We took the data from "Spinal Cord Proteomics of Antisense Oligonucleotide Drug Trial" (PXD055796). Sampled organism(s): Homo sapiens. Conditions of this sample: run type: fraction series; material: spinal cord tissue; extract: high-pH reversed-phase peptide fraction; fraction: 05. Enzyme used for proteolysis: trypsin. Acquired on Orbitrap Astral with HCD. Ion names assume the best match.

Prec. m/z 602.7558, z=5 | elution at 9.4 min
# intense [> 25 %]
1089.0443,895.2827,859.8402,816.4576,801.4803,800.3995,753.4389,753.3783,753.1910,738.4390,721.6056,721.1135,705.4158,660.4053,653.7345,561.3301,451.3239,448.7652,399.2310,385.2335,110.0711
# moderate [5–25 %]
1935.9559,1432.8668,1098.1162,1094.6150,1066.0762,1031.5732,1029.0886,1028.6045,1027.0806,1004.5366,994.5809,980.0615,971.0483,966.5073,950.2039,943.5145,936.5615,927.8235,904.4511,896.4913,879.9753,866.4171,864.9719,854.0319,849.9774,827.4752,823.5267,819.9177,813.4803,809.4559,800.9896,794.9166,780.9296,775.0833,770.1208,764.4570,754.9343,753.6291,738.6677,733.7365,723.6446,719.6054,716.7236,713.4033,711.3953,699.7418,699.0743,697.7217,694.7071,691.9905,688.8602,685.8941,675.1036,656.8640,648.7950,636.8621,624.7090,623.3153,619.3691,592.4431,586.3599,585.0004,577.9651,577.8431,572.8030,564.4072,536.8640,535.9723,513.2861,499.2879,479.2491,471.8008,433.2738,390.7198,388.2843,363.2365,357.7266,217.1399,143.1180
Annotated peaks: 451.3239 is y1, 564.4072 is y2, 577.8431 is y8++, 586.3599 is y11+++, 936.5615 is y12++, 624.7090 is y12+++, 705.4158 is y14+++, 738.4390 is y15+++, 859.8402 is y18+++, 433.2738 is b1, 561.3301 is b2, 660.4053 is b3, 399.2310 is b4++, 448.7652 is b5++, 513.2861 is b6++, 619.3691 is b11+++, 390.7198 is b4-NH3++, 753.1910 is parent++++, 110.0711 is H immonium, 753.4389 is parent++++ 13C
Best match: [+304.2071]-QQVHVELDVAK[+304.2071]PDLTAALK[+304.2071], carrying a sodium ion in place of a proton (+21.982 Da) at an undetermined site
Est. probability: 90%
Other possibilities: n/a
Observed mass: 3008.743 Da